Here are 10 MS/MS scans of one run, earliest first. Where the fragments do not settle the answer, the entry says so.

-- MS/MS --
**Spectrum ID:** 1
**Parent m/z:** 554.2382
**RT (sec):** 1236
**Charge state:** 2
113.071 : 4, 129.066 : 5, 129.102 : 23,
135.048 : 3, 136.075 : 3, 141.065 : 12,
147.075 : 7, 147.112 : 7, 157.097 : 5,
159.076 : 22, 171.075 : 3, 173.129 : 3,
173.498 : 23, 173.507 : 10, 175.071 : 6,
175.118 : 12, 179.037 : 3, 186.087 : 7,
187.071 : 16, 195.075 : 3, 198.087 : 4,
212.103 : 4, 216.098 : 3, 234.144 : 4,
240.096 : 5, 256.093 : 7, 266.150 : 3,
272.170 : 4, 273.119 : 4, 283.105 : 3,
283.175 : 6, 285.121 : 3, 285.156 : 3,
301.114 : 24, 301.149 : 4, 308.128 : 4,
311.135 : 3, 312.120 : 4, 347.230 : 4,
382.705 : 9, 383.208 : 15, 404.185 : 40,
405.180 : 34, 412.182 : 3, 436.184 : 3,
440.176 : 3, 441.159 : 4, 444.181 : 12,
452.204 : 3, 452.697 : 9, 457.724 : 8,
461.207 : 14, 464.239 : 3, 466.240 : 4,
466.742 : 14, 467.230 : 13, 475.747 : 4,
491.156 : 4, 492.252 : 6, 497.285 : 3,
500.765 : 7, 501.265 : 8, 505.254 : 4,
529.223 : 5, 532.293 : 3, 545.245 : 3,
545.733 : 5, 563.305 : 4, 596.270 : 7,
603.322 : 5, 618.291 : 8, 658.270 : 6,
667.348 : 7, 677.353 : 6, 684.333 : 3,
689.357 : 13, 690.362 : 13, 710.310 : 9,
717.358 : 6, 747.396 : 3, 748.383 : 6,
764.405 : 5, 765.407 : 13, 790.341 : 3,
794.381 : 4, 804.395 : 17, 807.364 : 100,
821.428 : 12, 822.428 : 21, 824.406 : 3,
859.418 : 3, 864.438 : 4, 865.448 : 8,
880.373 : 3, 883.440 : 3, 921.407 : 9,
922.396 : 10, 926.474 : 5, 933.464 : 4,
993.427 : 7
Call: N[Deamidated]ANPNEYER (0.80); alternatively NAN[Deamidated]PNEYER (0.15)
These differ only in where the modification sits.
Labelled peaks for the first candidate: y1 +R at 175.118; y3 +YE at 467.230; y4 +E at 596.270; y5 +N at 710.310; y6 +P at 807.364; y6++ at 404.185; y7 +N at 921.407; y7++ at 461.207; b2 +N[Deamidated]A at 187.071; b3 +N at 301.114; y6-NH3 at 790.341; y7-H2O++ at 452.204; y7-NH3++ at 452.697; b3-H2O at 283.105; a2 at 159.076; a3 at 273.119; imm Y at 136.075

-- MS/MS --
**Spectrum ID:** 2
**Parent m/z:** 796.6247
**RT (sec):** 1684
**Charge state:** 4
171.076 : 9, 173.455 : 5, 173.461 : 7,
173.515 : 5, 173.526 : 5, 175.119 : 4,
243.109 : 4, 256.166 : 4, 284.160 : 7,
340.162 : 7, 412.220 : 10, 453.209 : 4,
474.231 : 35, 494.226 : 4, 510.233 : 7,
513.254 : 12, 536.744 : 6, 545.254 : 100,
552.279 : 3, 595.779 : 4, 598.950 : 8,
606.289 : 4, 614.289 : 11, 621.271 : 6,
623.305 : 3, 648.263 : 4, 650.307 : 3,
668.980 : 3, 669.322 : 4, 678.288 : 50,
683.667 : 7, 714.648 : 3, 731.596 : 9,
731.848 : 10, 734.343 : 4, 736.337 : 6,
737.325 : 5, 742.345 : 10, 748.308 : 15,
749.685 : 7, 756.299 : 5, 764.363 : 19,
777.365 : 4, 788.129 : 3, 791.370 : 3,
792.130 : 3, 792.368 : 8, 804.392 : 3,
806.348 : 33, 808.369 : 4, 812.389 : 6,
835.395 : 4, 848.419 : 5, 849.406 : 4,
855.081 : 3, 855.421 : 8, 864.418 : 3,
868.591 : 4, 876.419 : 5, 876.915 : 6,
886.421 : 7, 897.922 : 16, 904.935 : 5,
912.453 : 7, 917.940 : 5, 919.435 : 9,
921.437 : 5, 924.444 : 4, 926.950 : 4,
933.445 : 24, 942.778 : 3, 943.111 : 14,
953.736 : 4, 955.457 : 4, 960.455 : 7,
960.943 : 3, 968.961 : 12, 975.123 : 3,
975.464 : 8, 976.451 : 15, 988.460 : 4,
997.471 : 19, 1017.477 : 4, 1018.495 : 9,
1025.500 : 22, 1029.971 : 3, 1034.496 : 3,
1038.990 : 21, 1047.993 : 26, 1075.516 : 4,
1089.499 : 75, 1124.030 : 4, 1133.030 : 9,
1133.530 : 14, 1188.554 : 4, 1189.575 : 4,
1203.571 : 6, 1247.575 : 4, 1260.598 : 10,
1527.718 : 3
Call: GGAGPP[Oxidation]GPEGGKGPAGPP[Oxidation]GP[Oxidation]PGAAGTP[Oxidation]GLQGM[Oxidation]P[Oxidation]GER (0.35); alternatively GGAGPP[Oxidation]GPEGGKGPAGP[Oxidation]PGPP[Oxidation]GAAGTP[Oxidation]GLQGM[Oxidation]P[Oxidation]GER (0.35)
These differ only in where the modification sits.
Labelled peaks for the first candidate: y1 +R at 175.119; y4 +P[Oxidation]GE at 474.231; y5 +M[Oxidation] at 621.271; y6 +G at 678.288; y7 +Q at 806.348; y8 +L at 919.435; y9 +G at 976.451; y10 +P[Oxidation] at 1089.499; y10++ at 545.254; y11++ +T at 595.779; y12 +G at 1247.575; b4 at 243.109; b5 +P at 340.162; b6 +P[Oxidation] at 453.209; b7 +G at 510.233; b15 at 1203.571; b16 +G at 1260.598; b19 +PP[Oxidation]G at 1527.718; b19++ at 764.363; b22++ +P[Oxidation]PG at 897.922; b23++ +A at 933.445; b24++ +A at 968.961; b25++ +G at 997.471; b26++ +T at 1047.993; b28++ +P[Oxidation]G at 1133.030; b29++ +L at 1189.575; y6-CH4SO at 614.289; y7-CH4SO at 742.345; y9-CH4SO at 912.453; y10-CH4SO at 1025.500; y10-CH4SO++ at 513.254; y10-NH3++ at 536.744; b12-H2O at 960.455; b13-H2O at 1017.477; b23-H2O++ at 924.444; b25-H2O++ at 988.460; b26-H2O++ at 1038.990; b28-H2O++ at 1124.030; precursor-NH3++++ at 792.368; int. P[Oxidation]G at 171.076; int. P[Oxidation]GL at 284.160; int. P[Oxidation]GLQ at 412.220; int. PP[Oxidation]GPE at 494.226; b28++ iso1 at 1133.530

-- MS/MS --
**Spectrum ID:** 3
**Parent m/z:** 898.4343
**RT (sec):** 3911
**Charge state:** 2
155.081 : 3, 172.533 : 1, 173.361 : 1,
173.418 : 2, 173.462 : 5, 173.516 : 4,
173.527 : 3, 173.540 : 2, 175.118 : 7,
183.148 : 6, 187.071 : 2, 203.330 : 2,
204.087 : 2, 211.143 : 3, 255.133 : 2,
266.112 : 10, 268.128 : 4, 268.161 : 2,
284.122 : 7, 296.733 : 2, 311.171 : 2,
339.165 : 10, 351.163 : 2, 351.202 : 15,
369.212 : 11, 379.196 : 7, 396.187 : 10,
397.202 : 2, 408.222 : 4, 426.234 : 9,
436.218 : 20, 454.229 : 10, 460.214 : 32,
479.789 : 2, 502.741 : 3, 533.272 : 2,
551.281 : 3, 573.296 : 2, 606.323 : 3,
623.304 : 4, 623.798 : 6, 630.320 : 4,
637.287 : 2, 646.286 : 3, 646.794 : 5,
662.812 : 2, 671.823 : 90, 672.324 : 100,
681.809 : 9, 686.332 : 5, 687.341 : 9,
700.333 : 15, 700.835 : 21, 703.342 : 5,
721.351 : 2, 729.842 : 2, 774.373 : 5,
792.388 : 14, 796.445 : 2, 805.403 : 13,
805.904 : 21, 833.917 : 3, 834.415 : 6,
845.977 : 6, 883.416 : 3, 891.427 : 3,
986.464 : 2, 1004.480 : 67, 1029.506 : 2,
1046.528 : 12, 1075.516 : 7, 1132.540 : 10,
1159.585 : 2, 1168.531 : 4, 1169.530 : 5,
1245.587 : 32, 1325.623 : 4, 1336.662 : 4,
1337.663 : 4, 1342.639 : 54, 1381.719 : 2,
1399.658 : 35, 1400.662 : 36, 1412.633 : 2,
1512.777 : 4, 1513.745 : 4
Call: EGPLGPP[Oxidation]GAP[Oxidation]GFGGLP[Oxidation]GDR (0.75)
Labelled peaks: y1 +R at 175.118; y4 +P[Oxidation]GD at 460.214; y5 +L at 573.296; y6 +G at 630.320; y7 +G at 687.341; y8 +F at 834.415; y9 +G at 891.427; y10 +P[Oxidation] at 1004.480; y10++ at 502.741; y11 +A at 1075.516; y12 +G at 1132.540; y13 +P[Oxidation] at 1245.587; y13++ at 623.304; y14 +P at 1342.639; y14++ at 671.823; y15 +G at 1399.658; y15++ at 700.333; y17++ +PL at 805.403; y18++ +G at 833.917; b2 +EG at 187.071; b3 +P at 284.122; b5 +LG at 454.229; b6 +P at 551.281; b8 +P[Oxidation]G at 721.351; b9 +A at 792.388; b15 at 1336.662; y10-H2O at 986.464; y14-NH3 at 1325.623; y14-H2O++ at 662.812; b3-H2O at 266.112; b4-H2O at 379.196; b5-H2O at 436.218; b6-H2O at 533.272; b8-H2O at 703.342; b9-H2O at 774.373; a5 at 426.234; int. GP at 155.081; int. PL-CO at 183.148; int. PL at 211.143; int. GPP[Oxidation] at 268.128; int. PP[Oxidation]GA at 339.165; y14++ iso1 at 672.324; y15++ iso1 at 700.835; y17++ iso1 at 805.904; b15 iso1 at 1337.663; y15 iso1 at 1400.662

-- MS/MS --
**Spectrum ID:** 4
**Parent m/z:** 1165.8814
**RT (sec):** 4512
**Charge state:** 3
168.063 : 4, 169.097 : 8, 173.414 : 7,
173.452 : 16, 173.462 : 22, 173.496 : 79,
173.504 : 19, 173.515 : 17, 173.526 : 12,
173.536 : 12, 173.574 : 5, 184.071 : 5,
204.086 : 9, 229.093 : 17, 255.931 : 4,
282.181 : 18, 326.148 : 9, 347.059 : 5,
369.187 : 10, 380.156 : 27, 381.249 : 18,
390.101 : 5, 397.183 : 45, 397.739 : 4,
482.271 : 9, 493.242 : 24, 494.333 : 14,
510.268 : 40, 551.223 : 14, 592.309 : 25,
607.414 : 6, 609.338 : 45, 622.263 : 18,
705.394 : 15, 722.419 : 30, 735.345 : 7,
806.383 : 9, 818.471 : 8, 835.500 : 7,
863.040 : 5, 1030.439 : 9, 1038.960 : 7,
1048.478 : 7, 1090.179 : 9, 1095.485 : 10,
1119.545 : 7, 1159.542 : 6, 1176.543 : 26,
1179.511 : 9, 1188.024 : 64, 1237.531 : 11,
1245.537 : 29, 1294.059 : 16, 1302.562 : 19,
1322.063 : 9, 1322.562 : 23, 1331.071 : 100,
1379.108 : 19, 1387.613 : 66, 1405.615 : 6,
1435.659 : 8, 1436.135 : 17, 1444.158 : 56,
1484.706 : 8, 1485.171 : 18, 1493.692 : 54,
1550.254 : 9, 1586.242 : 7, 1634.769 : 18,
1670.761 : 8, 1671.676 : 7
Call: NNPAIVIIGNN[Deamidated]GQIQYDHQNDGANQALASC[Carboxymethyl]QR (0.98)
Precursor mass error: -0.3 ppm | Intensity explained: 73% | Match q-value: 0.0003
Labelled peaks: y4 at 551.223; y5 +A at 622.263; y6 +L at 735.345; y7 +A at 806.383; y9 +NQ at 1048.478; y11 +GA at 1176.543; y13 +ND at 1405.615; y19++ at 1095.485; y21++ +GQ at 1188.024; y22++ +N[Deamidated] at 1245.537; y23++ +N at 1302.562; y24++ +G at 1331.071; y25++ +I at 1387.613; y26++ +I at 1444.158; y27++ +V at 1493.692; b2 +NN at 229.093; b3 +P at 326.148; b4 +A at 397.183; b5 +I at 510.268; b6 +V at 609.338; b7 +I at 722.419; b8 +I at 835.500; y18-NH3++ at 1030.439; y21-NH3++ at 1179.511; y23-NH3++ at 1294.059; y24-H2O++ at 1322.063; y24-NH3++ at 1322.562; y25-NH3++ at 1379.108; y27-NH3++ at 1485.171; b4-NH3 at 380.156; b5-NH3 at 493.242; b6-NH3 at 592.309; b7-NH3 at 705.394; b8-NH3 at 818.471; a4 at 369.187; a5 at 482.271; int. PA at 169.097; int. PAI at 282.181; int. PAIV at 381.249; int. PAIVI at 494.333; int. PAIVII at 607.414

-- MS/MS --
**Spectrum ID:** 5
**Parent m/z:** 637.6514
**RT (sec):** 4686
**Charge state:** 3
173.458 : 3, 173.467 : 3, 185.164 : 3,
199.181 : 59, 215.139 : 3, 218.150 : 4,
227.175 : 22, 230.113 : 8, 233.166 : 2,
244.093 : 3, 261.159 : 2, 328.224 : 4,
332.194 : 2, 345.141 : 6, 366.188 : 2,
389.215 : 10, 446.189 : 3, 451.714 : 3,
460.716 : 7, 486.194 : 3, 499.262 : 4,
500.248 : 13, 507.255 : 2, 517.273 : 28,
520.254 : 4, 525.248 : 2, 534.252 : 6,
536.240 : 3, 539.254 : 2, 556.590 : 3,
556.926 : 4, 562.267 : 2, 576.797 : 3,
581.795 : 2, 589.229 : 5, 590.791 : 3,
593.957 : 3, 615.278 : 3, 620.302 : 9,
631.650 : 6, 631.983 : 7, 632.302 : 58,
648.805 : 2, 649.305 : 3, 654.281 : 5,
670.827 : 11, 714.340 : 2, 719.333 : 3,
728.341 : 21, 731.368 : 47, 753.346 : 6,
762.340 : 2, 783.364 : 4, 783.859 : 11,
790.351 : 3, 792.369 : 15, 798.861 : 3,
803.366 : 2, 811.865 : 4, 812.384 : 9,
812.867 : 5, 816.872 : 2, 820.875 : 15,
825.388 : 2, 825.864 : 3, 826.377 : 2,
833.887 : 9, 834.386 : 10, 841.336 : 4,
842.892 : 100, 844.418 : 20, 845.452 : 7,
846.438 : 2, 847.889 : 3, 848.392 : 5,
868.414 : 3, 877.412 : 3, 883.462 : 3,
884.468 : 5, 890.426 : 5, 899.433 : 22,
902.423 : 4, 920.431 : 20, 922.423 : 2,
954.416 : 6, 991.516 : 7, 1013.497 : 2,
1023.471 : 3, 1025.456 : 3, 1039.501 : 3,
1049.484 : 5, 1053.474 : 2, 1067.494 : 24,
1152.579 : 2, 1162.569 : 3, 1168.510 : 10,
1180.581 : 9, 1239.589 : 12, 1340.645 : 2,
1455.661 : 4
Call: ILTQDTPEFLVDQGNAK with a sodium ion in place of a proton (+21.982 Da); the site is not settled (0.90)
Labelled peaks: y2 +AK at 218.150; y3 +N at 332.194; y4 +G at 389.215; y5 +Q at 517.273; y6 +D at 632.302; y7 +V at 731.368; y7++ at 366.188; y9 +FL at 991.516; y11 +PE[Cation:Na] at 1239.589; y11++ at 620.302; y12 +T at 1340.645; y12++ at 670.827; y13 +D at 1455.661; y13++ at 728.341; y14++ +Q at 792.369; y15++ +T at 842.892; y15+++ at 562.267; y16++ +L at 899.433; b2 +IL at 227.175; b3 +T at 328.224; b8 at 920.431; b9 +F at 1067.494; b10 +L at 1180.581; y5-NH3 at 500.248; y6-NH3 at 615.278; y7-NH3 at 714.340; y13-H2O++ at 719.333; y14-H2O++ at 783.364; y14-NH3++ at 783.859; y15-H2O++ at 833.887; y15-NH3++ at 834.386; y16-H2O++ at 890.426; b8-H2O at 902.423; b9-H2O at 1049.484; b10-H2O at 1162.569; a2 at 199.181; a9 at 1039.501; precursor-H2O+++ at 631.650; precursor-NH3+++ at 631.983; int. LT at 215.139; int. TQ at 230.113; int. FL-CO at 233.166; int. QD at 244.093; int. FL at 261.159; int. TQD at 345.141; int. TQDT at 446.189

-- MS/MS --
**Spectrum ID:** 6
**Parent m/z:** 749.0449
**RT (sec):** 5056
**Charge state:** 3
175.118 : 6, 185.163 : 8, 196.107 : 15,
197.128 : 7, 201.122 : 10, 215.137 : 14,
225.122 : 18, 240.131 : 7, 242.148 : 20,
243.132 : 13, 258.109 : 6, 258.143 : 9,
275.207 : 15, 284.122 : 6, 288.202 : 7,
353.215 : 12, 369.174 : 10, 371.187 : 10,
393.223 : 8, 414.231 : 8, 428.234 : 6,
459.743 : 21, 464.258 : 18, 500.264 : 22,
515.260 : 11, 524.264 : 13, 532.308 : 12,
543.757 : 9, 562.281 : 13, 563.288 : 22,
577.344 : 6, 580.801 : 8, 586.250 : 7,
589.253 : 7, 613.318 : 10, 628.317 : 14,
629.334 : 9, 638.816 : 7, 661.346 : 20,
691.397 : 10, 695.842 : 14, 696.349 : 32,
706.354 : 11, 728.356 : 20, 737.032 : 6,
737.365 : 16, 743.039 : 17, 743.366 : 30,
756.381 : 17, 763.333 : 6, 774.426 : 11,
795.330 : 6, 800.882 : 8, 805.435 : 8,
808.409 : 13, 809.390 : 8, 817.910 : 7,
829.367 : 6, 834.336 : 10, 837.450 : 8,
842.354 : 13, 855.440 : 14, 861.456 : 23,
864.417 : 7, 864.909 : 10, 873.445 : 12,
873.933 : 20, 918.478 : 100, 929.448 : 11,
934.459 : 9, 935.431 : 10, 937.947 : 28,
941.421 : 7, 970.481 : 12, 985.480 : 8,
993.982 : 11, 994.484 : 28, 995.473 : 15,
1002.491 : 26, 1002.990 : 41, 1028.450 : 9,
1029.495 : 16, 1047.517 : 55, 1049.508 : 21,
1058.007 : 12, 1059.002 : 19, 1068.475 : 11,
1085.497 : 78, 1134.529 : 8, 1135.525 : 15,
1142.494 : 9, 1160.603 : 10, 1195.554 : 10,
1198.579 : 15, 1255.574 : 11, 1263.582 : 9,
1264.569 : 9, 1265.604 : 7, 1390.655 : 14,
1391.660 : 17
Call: [Formyl]-TKLEQQVDDLEGSLEQEKK (0.70); alternatively T[Formyl]KLEQQVDDLEGSLEQEKK (0.20)
These differ only in where the modification sits.
Labelled peaks for the first candidate: y2 +KK at 275.207; y4 +QE at 532.308; y5 +E at 661.346; y6 +L at 774.426; y7 +S at 861.456; y8 +G at 918.478; y8++ at 459.743; y9 +E at 1047.517; y9++ at 524.264; y10 +L at 1160.603; y10++ at 580.801; y12 +DD at 1390.655; y12++ at 695.842; y14++ +QV at 809.390; y16++ +EQ at 937.947; y17++ +L at 994.484; b2 +[Formyl]-TK at 258.143; b4 +LE at 500.264; b5 +Q at 628.317; b6 +Q at 756.381; b7 +V at 855.440; b7++ at 428.234; b8 +D at 970.481; b9 +D at 1085.497; b10 +L at 1198.579; y9-H2O at 1029.495; y9-H2O++ at 515.260; y14-NH3++ at 800.882; y15-H2O++ at 864.417; y15-NH3++ at 864.909; y16-NH3++ at 929.448; y17-H2O++ at 985.480; y18-H2O++ at 1049.508; b2-H2O at 240.131; b3-H2O at 353.215; b7-H2O at 837.450; b9-NH3 at 1068.475; precursor-H2O+++ at 743.039; precursor-NH3+++ at 743.366; int. SL at 201.122; int. LE-CO at 215.137; int. LE-H2O at 225.122; int. LE at 243.132; int. LEQ at 371.187; y12 iso1 at 1391.660

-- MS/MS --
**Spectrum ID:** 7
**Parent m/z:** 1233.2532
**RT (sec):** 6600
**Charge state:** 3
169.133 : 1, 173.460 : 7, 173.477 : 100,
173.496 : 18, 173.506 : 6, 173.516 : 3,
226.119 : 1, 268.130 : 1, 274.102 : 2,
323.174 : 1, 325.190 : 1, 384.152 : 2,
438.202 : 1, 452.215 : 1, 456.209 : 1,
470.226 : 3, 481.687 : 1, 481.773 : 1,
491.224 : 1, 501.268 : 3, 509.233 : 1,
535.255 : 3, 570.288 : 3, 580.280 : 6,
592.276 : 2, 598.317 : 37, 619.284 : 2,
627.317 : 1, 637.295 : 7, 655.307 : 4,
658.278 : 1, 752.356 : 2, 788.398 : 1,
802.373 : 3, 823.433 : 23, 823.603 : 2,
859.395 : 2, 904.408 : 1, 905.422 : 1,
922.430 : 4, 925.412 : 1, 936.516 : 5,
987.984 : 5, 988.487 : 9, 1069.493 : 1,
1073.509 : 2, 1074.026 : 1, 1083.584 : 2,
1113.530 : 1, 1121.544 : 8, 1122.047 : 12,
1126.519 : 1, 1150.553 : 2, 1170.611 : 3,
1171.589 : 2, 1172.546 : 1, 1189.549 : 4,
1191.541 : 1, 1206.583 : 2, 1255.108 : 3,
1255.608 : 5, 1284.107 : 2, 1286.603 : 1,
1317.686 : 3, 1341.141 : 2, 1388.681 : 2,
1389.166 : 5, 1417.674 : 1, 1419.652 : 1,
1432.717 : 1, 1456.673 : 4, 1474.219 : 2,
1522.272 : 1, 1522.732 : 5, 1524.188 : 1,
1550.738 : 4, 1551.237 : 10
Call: TGDAGPVGPP[Oxidation]GPP[Oxidation]GPP[Oxidation]GPP[Oxidation]GPPSGGFDFSFLPQPPQEK (0.35)
Labelled peaks: y4 at 501.268; y5 +P at 598.317; y7 +PQ at 823.433; y8 +L at 936.516; y9 +F at 1083.584; y10 +S at 1170.611; y11 +F at 1317.686; y12 +D at 1432.717; y18++ at 987.984; y21++ +PP[Oxidation]G at 1121.544; y23++ +P[Oxidation]G at 1206.583; y24++ +P at 1255.108; y27++ +PP[Oxidation]G at 1388.681; y31++ at 1550.738; b3 +TGD at 274.102; b8 at 655.307; b9 +P at 752.356; b11 +P[Oxidation]G at 922.430; b14 +PP[Oxidation]G at 1189.549; b15 +P at 1286.603; b17 +P[Oxidation]G at 1456.673; b5-H2O at 384.152; b7-H2O at 580.280; b8-H2O at 637.295; int. AGP at 226.119; int. GPP[Oxidation] at 268.130; int. PQP at 323.174; int. AGPV at 325.190; int. P[Oxidation]GPP[Oxidation]G at 438.202; int. PPQE at 452.215; int. P[Oxidation]GPPSG at 509.233; int. PP[Oxidation]GPP[Oxidation]G at 535.255; y18++ iso1 at 988.487; y21++ iso1 at 1122.047; y24++ iso1 at 1255.608; y31++ iso1 at 1551.237

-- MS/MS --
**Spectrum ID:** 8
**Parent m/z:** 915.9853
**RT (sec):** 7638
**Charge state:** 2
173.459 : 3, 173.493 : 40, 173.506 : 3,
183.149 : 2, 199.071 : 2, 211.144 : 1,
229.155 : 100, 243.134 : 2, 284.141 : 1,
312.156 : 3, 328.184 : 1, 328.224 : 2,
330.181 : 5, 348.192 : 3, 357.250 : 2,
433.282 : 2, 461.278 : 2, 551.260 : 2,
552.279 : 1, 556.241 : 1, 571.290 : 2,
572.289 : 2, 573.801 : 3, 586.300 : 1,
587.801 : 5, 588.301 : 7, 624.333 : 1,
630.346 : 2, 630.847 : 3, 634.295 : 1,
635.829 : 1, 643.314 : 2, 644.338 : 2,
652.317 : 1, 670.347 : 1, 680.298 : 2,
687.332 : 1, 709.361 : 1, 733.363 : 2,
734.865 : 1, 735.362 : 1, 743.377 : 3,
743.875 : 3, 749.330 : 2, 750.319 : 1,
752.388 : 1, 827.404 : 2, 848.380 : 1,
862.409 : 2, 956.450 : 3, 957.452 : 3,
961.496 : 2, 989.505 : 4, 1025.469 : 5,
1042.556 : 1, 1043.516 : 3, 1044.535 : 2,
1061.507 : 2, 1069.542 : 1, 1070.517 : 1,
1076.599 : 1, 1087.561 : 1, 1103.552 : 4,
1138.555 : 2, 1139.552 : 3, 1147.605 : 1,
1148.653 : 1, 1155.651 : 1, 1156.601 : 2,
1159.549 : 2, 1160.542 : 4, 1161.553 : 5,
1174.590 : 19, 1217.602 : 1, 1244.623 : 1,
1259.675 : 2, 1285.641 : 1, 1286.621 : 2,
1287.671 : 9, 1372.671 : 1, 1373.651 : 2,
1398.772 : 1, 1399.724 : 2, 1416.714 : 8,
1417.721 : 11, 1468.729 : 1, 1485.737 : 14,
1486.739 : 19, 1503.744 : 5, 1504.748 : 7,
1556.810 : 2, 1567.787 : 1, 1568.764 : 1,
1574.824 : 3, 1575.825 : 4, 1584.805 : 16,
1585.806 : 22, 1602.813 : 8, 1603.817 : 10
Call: LSFLYLDHNALESVPL (0.99)
Precursor mass error: -0.2 ppm | Intensity explained: 65% | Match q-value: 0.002
Labelled peaks: y2 +PL at 229.155; y3 +V at 328.224; b3 +LSF at 348.192; b4 +L at 461.278; b5 +Y at 624.333; b8 +LDH at 989.505; b9 +N at 1103.552; b9++ at 552.279; b10 +A at 1174.590; b10++ at 587.801; b11 +L at 1287.671; b11++ at 644.338; b12 +E at 1416.714; b13 +S at 1503.744; b14 +V at 1602.813; y2-H2O at 211.144; b3-H2O at 330.181; b11-NH3++ at 635.829; b13-H2O at 1485.737; b13-H2O++ at 743.377; b14-H2O at 1584.805; b14-NH3 at 1585.806; a4 at 433.282; a11 at 1259.675; a14 at 1574.824; int. LE at 243.134; b10++ iso1 at 588.301; b13-H2O++ iso1 at 743.875; b12 iso1 at 1417.721; b13-H2O iso1 at 1486.739; b13 iso1 at 1504.748; a14 iso1 at 1575.825; b14 iso1 at 1603.817

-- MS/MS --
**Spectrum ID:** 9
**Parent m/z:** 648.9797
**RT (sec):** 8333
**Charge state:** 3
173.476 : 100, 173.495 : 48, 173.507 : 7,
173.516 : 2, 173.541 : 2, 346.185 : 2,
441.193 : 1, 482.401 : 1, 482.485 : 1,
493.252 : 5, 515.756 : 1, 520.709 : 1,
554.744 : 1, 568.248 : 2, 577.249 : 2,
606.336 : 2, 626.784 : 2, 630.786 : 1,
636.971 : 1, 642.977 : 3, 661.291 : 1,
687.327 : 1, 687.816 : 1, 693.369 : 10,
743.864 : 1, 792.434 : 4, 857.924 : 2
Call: ETDLLLDDSLVSLFGNR + a calcium ion in place of two protons (+37.947 Da) (site open) (0.90)
Labelled peaks: y3 +GNR at 346.185; y4 +F at 493.252; y5 +L at 606.336; y6 +S at 693.369; y7 +V at 792.434; y11++ at 630.786; y12++ +L at 687.327; y13++ +L at 743.864; y15++ +DL at 857.924; b4-H2O at 441.193; precursor-H2O+++ at 642.977

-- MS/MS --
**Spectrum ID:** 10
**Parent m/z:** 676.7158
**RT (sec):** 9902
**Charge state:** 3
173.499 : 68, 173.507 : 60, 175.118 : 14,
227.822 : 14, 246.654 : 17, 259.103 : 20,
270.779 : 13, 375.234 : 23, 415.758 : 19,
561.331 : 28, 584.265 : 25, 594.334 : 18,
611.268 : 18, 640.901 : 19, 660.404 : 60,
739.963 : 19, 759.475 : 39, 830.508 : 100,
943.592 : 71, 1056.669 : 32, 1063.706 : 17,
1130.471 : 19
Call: ETSGNLEQLLLAVVK[Carboxymethyl]SIR (0.40)
Labelled peaks: y1 +R at 175.118; y3 +SI at 375.234; y4 +K[Carboxymethyl] at 561.331; y5 +V at 660.404; y6 +V at 759.475; y7 +A at 830.508; y7++ at 415.758; y8 +L at 943.592; y9 +L at 1056.669; y11-NH3++ at 640.901; b6-H2O at 584.265; int. SGN at 259.103

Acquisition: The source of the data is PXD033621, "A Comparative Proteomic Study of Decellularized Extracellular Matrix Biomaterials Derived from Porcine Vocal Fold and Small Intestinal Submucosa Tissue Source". Sample from Sus scrofa. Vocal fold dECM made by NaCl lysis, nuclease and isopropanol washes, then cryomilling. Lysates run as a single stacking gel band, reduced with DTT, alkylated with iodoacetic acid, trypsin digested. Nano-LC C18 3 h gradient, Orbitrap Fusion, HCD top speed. Recorded for this sample: material: vocal fold; treatment: decellularized. Digestion was done with trypsin. For these measurements the instrument was Orbitrap Fusion.